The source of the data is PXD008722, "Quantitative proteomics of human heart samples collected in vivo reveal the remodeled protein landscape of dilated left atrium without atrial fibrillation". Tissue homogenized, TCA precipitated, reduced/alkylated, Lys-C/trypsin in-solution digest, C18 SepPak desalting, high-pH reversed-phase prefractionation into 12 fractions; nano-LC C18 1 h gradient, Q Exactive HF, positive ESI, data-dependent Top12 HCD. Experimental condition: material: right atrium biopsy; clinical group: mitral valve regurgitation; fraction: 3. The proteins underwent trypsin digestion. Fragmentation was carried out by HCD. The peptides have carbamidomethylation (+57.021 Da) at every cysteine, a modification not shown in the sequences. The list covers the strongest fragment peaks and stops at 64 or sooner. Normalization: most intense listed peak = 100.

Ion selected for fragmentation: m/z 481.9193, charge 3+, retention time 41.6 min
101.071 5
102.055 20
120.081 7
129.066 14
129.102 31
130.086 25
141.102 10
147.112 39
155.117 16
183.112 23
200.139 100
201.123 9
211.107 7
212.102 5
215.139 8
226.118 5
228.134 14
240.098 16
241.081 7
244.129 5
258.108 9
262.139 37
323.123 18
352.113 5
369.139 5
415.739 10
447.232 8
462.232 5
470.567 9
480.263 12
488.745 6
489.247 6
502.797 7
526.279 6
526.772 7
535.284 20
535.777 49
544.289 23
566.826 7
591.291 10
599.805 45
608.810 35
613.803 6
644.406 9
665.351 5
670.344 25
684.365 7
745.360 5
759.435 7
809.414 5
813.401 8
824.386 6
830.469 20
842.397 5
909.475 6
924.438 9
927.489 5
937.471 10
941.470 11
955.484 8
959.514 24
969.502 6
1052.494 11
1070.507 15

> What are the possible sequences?
NLEQEADRLIDK, 0.99

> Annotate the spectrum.
101.071 (imm. Q), 102.055 (imm. E), 129.102 (y1-H2O), 130.086 (y1-NH3), 147.112 (y1), 200.139 (a2), 211.107 (b2-NH3), 228.134 (b2), 240.098 (internal EQ-H2O), 244.129 (y2-H2O), 258.108 (internal EQ), 262.139 (y2), 415.739 (y7++), 480.263 (y8++), 535.284 (y9-H2O++), 535.777 (y9-NH3++), 544.289 (y9++), 599.805 (y10-H2O++), 608.810 (y10++), 644.406 (y5), 665.351 (y11++), 759.435 (y6), 830.469 (y7), 959.514 (y8), 1052.494 (b9-NH3)

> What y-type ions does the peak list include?
y1, y2, y5, y6, y7, y8, y9, y10 and y11.

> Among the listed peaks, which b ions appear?
b2.